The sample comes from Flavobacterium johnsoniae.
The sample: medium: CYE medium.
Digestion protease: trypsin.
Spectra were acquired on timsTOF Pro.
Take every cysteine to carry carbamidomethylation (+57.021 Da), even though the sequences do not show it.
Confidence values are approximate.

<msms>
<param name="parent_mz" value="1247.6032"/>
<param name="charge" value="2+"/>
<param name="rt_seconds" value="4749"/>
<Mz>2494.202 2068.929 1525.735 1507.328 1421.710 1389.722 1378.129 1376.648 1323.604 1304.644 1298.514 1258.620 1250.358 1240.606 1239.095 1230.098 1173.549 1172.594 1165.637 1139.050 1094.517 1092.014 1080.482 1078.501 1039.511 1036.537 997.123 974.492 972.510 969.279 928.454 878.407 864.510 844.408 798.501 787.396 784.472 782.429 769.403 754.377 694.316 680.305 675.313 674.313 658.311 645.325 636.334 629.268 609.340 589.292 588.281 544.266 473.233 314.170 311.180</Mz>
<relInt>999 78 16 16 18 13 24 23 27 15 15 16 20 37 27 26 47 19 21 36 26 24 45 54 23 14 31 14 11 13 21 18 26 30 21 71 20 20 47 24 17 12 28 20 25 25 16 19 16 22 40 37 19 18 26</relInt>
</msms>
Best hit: AELLCSLGQTVMISNFQEYYK (prob. 0.90)
Modifications: only the fixed ones
Bonds covered: 7 of 20
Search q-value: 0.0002
Residues the ladder does not order: A1-L3, L4-S6, Q9-V11, M12-I13, S14-E18, Y19-K21
Assigned peaks: 314.170 b3, 473.233 y3, 674.313 b6, 769.403 b7-H2O, 787.396 b7, 844.408 b8, 1078.501 y8, 1139.050 y19-NH3++, 1172.594 b11, 1173.549 y9-H2O, 1239.095 prec-NH3++